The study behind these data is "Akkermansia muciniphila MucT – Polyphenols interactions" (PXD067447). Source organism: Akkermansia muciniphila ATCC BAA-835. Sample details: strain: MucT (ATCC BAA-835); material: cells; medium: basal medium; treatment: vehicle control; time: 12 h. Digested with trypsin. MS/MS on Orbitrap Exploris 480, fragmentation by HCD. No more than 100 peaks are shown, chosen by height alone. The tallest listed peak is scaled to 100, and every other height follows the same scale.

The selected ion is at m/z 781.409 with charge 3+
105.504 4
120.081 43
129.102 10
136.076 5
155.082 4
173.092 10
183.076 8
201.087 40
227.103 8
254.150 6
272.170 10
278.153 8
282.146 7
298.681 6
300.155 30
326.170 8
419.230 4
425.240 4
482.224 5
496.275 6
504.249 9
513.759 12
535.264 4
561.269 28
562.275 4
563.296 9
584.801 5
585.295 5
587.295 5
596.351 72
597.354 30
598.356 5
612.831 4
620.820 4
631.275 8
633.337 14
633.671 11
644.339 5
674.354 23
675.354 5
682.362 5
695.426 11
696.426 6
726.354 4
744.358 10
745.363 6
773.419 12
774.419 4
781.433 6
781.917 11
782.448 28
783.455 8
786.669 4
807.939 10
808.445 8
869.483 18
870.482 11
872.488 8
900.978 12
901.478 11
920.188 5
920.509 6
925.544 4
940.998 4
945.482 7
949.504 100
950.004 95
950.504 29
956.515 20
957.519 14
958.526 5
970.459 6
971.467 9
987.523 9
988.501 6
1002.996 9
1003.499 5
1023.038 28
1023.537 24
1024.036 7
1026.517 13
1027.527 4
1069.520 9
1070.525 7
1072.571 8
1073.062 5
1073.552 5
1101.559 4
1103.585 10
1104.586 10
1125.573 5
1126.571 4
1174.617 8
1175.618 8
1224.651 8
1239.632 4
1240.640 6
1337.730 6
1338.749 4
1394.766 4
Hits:
* EAIGEMLPEVVAFSSSVPLNPR - confident, 99%
Mods: none | Chemical formula: C104H168N26O33S | Monoisotopic mass: 2341.1988 Da | Share of listed intensity explained: 38% | Cleavages seen: 12 of 21 | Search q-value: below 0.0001 | Protein: oligopeptidase A (Amuc_2167, B2UPU6) | Residues: 85-106 | Organism: Akkermansia muciniphila | Measured neutral mass: 2341.205 Da | Order not shown by the fragments: E1-A2, I3-M6, P8-E9, P18-N20, P21-R22
Fragment ions:
m/z 596.351: y5
m/z 120.081: imm(F)
m/z 201.087: b2
m/z 597.354: y5 M+1
m/z 300.155: internal-IGE
m/z 956.515: y9
m/z 869.483: y8
m/z 957.519: y9 M+1
m/z 695.426: y6
m/z 870.482: y8 M+1
m/z 1103.585: y10
m/z 1104.586: y10 M+1
m/z 272.170: y2
m/z 173.092: a2
m/z 744.358: b7
m/z 1069.520: b10
m/z 326.170: internal-PEV
m/z 631.275: b6
m/z 183.076: b2-H2O
m/z 1175.618: y11 M+1
m/z 1174.617: y11
m/z 282.146: internal-IGE-H2O
m/z 1070.525: b10 M+1
m/z 970.459: b9
m/z 745.363: b7 M+1
m/z 496.275: internal-PEVVA
m/z 696.426: y6 M+1
m/z 298.681: y5++
m/z 598.356: y5 M+2
m/z 482.224: b5-H2O
m/z 958.526: y9 M+2
m/z 726.354: b7-H2O
m/z 425.240: internal-PEVV
m/z 1239.632: b12